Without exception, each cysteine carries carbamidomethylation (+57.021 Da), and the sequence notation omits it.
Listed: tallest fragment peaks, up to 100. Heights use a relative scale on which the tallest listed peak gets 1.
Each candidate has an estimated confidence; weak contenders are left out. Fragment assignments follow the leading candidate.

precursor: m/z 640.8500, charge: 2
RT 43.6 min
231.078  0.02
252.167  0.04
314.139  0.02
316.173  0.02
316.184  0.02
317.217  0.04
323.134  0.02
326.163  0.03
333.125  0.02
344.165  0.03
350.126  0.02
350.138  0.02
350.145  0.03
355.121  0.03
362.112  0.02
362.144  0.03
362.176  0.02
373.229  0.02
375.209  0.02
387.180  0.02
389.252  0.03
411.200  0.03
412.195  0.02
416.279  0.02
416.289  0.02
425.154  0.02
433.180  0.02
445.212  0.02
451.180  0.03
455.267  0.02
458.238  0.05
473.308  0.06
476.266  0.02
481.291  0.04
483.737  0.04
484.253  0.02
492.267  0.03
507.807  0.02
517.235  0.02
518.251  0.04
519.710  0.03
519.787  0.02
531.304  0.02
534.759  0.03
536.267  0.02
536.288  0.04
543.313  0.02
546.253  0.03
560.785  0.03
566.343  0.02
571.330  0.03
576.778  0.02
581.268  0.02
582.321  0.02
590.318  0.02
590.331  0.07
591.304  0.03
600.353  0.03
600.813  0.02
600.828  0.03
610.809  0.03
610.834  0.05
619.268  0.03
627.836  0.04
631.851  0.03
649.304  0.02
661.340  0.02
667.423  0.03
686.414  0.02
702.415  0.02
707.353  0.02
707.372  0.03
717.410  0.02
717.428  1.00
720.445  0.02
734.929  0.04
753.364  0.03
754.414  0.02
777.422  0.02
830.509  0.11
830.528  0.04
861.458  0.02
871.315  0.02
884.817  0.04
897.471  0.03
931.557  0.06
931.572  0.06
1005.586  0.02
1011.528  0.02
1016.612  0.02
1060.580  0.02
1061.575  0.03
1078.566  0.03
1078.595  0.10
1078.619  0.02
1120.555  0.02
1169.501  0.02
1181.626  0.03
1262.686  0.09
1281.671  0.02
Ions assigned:
m/z 717.43: y7
m/z 830.51: y8
m/z 1078.60: y10
m/z 590.33: y11 2+
m/z 931.56: y9
m/z 473.31: y5
m/z 458.24: int(PFGVG)
m/z 317.22: y3
m/z 546.25: b5-H2O
m/z 631.85: precursor-H2O 2+
m/z 344.17: int(M(ox)TI-H2O)
m/z 451.18: b4
m/z 1061.58: y10-NH3
m/z 362.18: int(M(ox)TI)
m/z 416.29: y4
m/z 1060.58: y10-H2O
m/z 350.14: b3
m/z 433.18: b4-H2O
Likeliest peptide: TTM(ox)TIPFGVGLK (firm)
Molecular formula: C58H97N13O17S; Monoisotopic mass: 1279.6846 Da; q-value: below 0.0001; Order not shown by the fragments: P6-F7, G10-K12

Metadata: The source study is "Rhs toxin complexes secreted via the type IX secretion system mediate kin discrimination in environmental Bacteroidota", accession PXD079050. Species: Chryseobacterium nematophagum. Sample conditions: material: culture supernatant (secreted proteins); genotype: wild type; time: overnight culture; extract: TCA precipitation. Peptides were produced with trypsin as the protease. Tandem mass spectra were obtained on timsTOF HT.